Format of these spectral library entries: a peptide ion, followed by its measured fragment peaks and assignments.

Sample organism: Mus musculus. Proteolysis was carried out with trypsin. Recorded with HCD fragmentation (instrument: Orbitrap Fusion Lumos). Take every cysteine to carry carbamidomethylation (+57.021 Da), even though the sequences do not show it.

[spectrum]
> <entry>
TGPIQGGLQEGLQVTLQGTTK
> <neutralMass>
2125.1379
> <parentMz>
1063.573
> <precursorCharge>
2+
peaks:
126.055 | 13.4
129.102 | 15.6 = y1-H2O
138.055 | 22.6
147.113 | 10.3 = y1
155.082 | 12.4 = internal-GP
183.149 | 81.5 = internal-PI-CO
204.087 | 18.0
211.145 | 15.6 = internal-PI
240.172 | 10.5
248.161 | 12.6 = y2
256.130 | 44.6 = b3
268.167 | 8.6 = internal-GPI
311.177 | 10.1
339.200 | 30.4
341.220 | 58.5 = a4
349.207 | 9.3 = y3
356.195 | 12.5 = internal-IQGG
369.216 | 19.5 = b4
386.236 | 11.1
388.219 | 13.3 = y4-H2O
396.223 | 12.3 = internal-GPIQ
406.232 | 48.3 = y4
452.251 | 9.3
453.247 | 9.1 = internal-PIQGG
467.231 | 11.4
479.259 | 9.7 = b5-H2O
483.241 | 10.3
497.268 | 15.0 = b5
501.268 | 9.6
516.275 | 10.0 = y5-H2O
517.267 | 23.9 = y5-NH3
534.292 | 36.5 = y5
537.277 | 8.4 = b6-NH3
582.305 | 10.0
593.313 | 11.4 = b7-H2O
599.310 | 10.2
600.309 | 15.2
647.377 | 38.6 = y6
653.292 | 8.1
694.392 | 9.2
706.385 | 8.4 = b8-H2O
724.394 | 8.6 = b8
730.417 | 8.4 = y7-H2O
748.425 | 72.9 = y7
783.396 | 9.5
847.498 | 38.6 = y8
852.453 | 8.1 = b9
870.481 | 9.2 = y17-H2O++
958.526 | 11.5 = y9-NH3
975.553 | 33.9 = y9
1088.640 | 17.5 = y10
1145.662 | 67.2 = y11
1256.689 | 10.8 = y12-H2O
1274.701 | 52.1 = y12
1384.765 | 8.3 = y13-H2O
1385.742 | 26.4 = y13-NH3
1402.757 | 40.4 = y13
1515.839 | 16.5 = y14
1572.870 | 27.7 = y15
1611.886 | 9.6 = y16-H2O
1612.889 | 10.6 = y16-NH3
1629.887 | 100.0 = y16
1740.931 | 25.0 = y17-NH3
1757.963 | 20.9 = y17
Confidence: very high

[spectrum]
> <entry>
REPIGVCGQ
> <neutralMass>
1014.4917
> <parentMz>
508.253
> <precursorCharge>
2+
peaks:
120.081 | 7.2
129.102 | 63.2
130.050 | 9.4 = y1-NH3
130.086 | 7.5
133.043 | 8.6 = imm C(cam)
141.102 | 8.3
147.077 | 13.0 = y1
147.113 | 15.0
155.082 | 8.4
170.045 | 5.4
175.119 | 7.7
186.124 | 4.7
187.072 | 11.7 = y2-NH3
201.124 | 2.9
204.098 | 13.5 = y2
212.140 | 3.4
217.134 | 5.6
218.060 | 5.8
226.120 | 3.0
230.150 | 8.5
245.129 | 3.2
249.124 | 4.9
260.197 | 10.2
272.125 | 2.9
275.209 | 3.7
286.150 | 6.0 = b2
332.224 | 3.8
345.181 | 8.3
346.119 | 3.6 = y3-H2O
347.102 | 3.4 = y3-NH3
364.130 | 12.4 = y3
442.241 | 3.5
457.776 | 8.5
459.268 | 9.7
468.294 | 8.8 = a4
496.288 | 10.1 = b4
499.274 | 3.8
529.271 | 15.4
546.301 | 4.9
553.310 | 22.6 = b5
557.291 | 3.4
558.335 | 23.9
617.345 | 2.9
618.348 | 3.7
624.384 | 36.4 = a6
652.379 | 30.7 = b6
657.333 | 25.5
658.281 | 6.2
671.420 | 28.4
684.368 | 3.8
685.370 | 6.9
721.399 | 5.7
728.405 | 16.5
756.401 | 20.0
769.422 | 3.6
771.359 | 8.3
784.413 | 16.5 = a7
786.447 | 100.0
812.408 | 14.7 = b7
841.460 | 16.6
860.465 | 3.3
861.474 | 5.3
869.452 | 16.8
918.426 | 6.1
Confidence: very high

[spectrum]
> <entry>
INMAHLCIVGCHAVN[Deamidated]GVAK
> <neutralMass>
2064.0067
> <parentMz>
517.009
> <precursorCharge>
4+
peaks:
129.101 | 69.2 = y1-H2O
130.085 | 37.3 = y1-NH3
147.112 | 74.7 = y1
159.091 | 82.0
170.059 | 23.6
170.092 | 28.0
183.112 | 50.3
199.179 | 24.9
200.139 | 24.2 = a2
201.122 | 74.5 = y2-NH3
209.102 | 35.8
218.095 | 29.3
218.148 | 62.0 = y2
228.132 | 30.4 = b2
229.116 | 24.9
246.089 | 25.2
274.121 | 41.1
369.179 | 27.2
374.239 | 55.5 = y4
387.205 | 29.0 = internal-LCI
398.719 | 40.3 = y8++
448.254 | 100.0
454.190 | 31.3
489.262 | 82.1 = y5
507.245 | 34.1 = y10++
508.777 | 38.7
545.941 | 66.1 = y15+++
547.321 | 34.7
548.324 | 39.2
556.780 | 38.6 = y11++
567.271 | 25.1 = b5
569.620 | 29.0 = y16+++
588.332 | 60.9 = y6
613.302 | 54.7 = y17+++
640.282 | 22.6
645.367 | 31.0
645.641 | 45.9
646.363 | 49.0
651.315 | 64.6 = y18+++
651.648 | 90.4 = y18+++ iso1
659.368 | 72.9 = y7
660.344 | 25.8
693.326 | 64.9 = y13++
693.836 | 33.5
694.317 | 33.8
704.409 | 45.5
727.303 | 28.9
749.877 | 39.7 = y14++
750.375 | 42.2 = y14++ iso1
758.456 | 22.7
759.460 | 55.5
796.401 | 43.2
804.443 | 24.8
805.455 | 95.4
806.380 | 26.6
807.387 | 60.5
818.388 | 57.8
840.384 | 37.3 = b7
846.487 | 71.7
847.489 | 89.6
849.446 | 30.2
853.921 | 29.1 = y16++
920.477 | 40.4
1013.472 | 53.8 = y10
Confidence: very high